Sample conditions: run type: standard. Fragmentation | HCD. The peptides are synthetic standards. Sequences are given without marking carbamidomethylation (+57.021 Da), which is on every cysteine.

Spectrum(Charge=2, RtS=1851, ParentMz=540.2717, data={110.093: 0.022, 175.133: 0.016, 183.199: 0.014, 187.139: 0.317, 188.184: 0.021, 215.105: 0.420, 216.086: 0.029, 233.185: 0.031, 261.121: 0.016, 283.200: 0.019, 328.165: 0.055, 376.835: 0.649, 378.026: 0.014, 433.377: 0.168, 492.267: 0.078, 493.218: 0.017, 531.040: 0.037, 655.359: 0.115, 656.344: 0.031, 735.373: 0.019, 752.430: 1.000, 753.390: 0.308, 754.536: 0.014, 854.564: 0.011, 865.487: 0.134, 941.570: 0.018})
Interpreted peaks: b2 215.105
Sequence: DVLPYDTTR (low, 60%)